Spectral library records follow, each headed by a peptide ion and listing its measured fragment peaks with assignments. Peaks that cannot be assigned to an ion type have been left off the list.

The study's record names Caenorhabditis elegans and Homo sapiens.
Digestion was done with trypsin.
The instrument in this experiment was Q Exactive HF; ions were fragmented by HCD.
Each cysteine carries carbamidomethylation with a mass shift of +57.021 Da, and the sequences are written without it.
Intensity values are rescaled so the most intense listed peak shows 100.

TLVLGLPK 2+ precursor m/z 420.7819
70.066  17 (immonium P)
72.081  47 (immonium V)
74.061  7 (a1)
84.081  15 (immonium K-NH3)
86.097  94 (immonium L/I)
101.108  2 (immonium K)
129.102  19 (y1-H2O)
130.086  9 (y1-NH3)
143.118  8 (internal LG-CO)
147.113  20 (y1)
171.112  2 (internal LG)
185.165  13 (internal LV-CO)
187.144  100 (a2)
197.129  5 (b2-H2O)
213.160  8 (internal LV)
215.139  30 (b2)
226.155  9 (y2-H2O)
227.138  1 (y2-NH3)
244.166  65 (y2)
270.182  13 (internal VLG)
284.196  2 (internal LGL)
314.207  2 (b3)
357.250  2 (y3)
383.263  2 (internal LVLG)
414.273  7 (y4)
527.358  9 (y5)
626.426  14 (y6)
739.508  1 (y7)
Est. probability: 99%